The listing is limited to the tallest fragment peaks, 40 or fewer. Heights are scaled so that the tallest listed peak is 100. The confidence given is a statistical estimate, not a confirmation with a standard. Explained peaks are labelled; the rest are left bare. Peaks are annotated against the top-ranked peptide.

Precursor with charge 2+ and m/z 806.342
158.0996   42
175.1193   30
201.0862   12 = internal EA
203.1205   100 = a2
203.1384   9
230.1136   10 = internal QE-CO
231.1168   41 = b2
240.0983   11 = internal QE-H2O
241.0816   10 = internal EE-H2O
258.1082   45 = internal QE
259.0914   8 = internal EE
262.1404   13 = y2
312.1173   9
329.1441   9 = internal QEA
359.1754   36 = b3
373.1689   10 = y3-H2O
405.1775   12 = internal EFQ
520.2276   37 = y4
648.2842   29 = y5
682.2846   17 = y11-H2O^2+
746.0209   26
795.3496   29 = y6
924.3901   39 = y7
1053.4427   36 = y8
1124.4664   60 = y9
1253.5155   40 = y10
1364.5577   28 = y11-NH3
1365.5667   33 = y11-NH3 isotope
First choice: MVQEAEEFQEEDK (high)
PTMs: none
Chemical formula: C67H102N16O28S
Calculated monoisotopic mass: 1610.6770 Da
Share of listed intensity explained: 85%
Cleavages seen: 9 of 12
Measured neutral mass: 1610.669 Da

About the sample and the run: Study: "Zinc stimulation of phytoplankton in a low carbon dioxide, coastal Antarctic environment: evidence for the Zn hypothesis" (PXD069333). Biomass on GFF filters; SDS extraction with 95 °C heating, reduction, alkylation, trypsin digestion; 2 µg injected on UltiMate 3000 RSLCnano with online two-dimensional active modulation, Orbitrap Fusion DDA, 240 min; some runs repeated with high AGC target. Sample conditions: organism: marine phytoplankton community (marine metagenome); material: seawater particulate biomass on GFF filter; setting: coastal Antarctic surface ocean, shipboard incubation. Digested with trypsin. The data come from Orbitrap Fusion.